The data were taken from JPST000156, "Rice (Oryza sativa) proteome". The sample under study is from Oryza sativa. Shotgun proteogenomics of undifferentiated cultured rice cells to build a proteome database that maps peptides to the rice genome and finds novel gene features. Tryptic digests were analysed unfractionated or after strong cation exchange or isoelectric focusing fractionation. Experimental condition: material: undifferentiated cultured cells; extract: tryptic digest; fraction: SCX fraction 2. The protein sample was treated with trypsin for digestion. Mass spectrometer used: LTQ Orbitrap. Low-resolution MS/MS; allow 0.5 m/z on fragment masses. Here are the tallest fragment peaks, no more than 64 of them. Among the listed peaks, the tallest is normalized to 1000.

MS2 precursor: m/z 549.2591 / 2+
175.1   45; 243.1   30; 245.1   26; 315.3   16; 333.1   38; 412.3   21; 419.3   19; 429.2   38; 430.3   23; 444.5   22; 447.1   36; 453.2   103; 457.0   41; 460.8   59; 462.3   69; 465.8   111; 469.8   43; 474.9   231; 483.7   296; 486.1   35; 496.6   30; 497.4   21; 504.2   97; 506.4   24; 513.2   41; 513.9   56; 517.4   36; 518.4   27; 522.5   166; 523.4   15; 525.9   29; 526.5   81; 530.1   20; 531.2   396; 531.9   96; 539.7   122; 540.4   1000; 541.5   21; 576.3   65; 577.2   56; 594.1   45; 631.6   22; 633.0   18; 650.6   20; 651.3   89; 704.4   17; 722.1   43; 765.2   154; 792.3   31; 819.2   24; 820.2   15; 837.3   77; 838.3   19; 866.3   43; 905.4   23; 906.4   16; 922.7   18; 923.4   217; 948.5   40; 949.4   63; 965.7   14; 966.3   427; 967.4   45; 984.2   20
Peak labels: 175.1 is b2 | 243.1 is y2-H2O | 333.1 is b4 | 429.2 is b5-H2O | 447.1 is b5 | 453.2 is y8-H2O++ | 462.3 is y8++ | 483.7 is b9++ | 486.1 is y4-H2O | 504.2 is y4 | 540.4 is parent-H2O++ | 576.3 is b6-H2O | 594.1 is b6 | 651.3 is y5 | 765.2 is y6 | 819.2 is b8-H2O | 820.2 is b8-H2O M+1 | 837.3 is b8 | 838.3 is b8 M+1 | 866.3 is y7 | 905.4 is y8-H2O | 923.4 is y8 | 948.5 is b9-H2O | 949.4 is b9-NH3 | 966.3 is b9 | 967.4 is b9 M+1
Match: SSGTNFKDEL, 99%
Error: -0.0 ppm
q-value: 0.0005
Source protein: Protein disulfide isomerase-like 1-4 (PDIL1-4, Q67IX6)